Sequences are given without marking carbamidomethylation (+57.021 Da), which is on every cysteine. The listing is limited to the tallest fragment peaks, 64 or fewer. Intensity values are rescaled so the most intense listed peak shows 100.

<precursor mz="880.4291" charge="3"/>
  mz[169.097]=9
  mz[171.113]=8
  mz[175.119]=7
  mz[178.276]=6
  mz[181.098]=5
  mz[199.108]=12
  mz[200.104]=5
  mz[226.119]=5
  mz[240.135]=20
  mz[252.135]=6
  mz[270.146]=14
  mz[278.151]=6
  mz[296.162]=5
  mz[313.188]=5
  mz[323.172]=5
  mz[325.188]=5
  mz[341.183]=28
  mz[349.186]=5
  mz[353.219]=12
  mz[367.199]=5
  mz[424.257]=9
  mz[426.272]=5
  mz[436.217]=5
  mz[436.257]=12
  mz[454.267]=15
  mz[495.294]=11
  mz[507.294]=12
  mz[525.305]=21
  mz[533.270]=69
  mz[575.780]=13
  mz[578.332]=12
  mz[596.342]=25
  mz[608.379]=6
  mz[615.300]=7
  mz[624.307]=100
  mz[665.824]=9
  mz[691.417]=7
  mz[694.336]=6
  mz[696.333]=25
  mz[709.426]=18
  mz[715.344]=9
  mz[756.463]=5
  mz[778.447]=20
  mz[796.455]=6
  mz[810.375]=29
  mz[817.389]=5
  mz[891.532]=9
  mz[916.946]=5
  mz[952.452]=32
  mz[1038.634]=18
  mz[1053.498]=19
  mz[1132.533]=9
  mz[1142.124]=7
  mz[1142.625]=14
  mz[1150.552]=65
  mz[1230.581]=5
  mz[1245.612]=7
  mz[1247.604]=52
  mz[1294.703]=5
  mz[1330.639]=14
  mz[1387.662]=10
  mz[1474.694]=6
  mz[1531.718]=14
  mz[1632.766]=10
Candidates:
1. TPAALAALSLTGSGT(+79.97)PPTAANYPSSSR (confidence 80%)
2. TPAALAALSLTGS(+79.97)GTPPTAANYPSSSR (confidence 15%)
These differ only in where the modification sits.
Measured neutral mass: 2638.265 Da
Ion assignments, assuming the first: 169.097 is int(PA), 171.113 is a2, 175.119 is y1, 181.098 is b2-H2O, 199.108 is b2, 240.135 is int(PAA), 252.135 is b3-H2O, 270.146 is b3, 278.151 is int(PPT-H2O), 296.162 is int(PPT), 313.188 is a4, 323.172 is b4-H2O, 341.183 is b4, 349.186 is y3, 353.219 is int(PAAL), 367.199 is int(PPTA), 424.257 is int(PAALA), 426.272 is a5, 436.217 is y4, 436.257 is b5-H2O, 454.267 is b5, 495.294 is int(PAALAA), 507.294 is b6-H2O, 525.305 is b6, 533.270 is y5, 575.780 is y11^2, 578.332 is b7-H2O, 596.342 is b7, 615.300 is y12-H2O^2, 624.307 is y12^2, 665.824 is y13-H3PO4^2, 691.417 is b8-H2O, 694.336 is y14-H3PO4^2, 696.333 is y6, 709.426 is b8, 778.447 is b9-H2O, 796.455 is b9, 810.375 is y7, 891.532 is b10-H2O, 916.946 is y19-H3PO4^2, 952.452 is y9, 1053.498 is y10, 1132.533 is y11-H2O, 1150.552 is y11, 1230.581 is y12-NH3, 1247.604 is y12, 1294.703 is b15-H3PO4, 1330.639 is y13-H3PO4, 1387.662 is y14-H3PO4, 1474.694 is y15-H3PO4, 1531.718 is y16-H3PO4, 1632.766 is y17-H3PO4

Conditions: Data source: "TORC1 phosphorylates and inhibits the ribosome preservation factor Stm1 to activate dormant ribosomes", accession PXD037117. The study's record names Saccharomyces cerevisiae and Homo sapiens. Sample conditions: extract: phosphopeptides (Fe(III)-IMAC enrichment). Instrument | Orbitrap Fusion Lumos.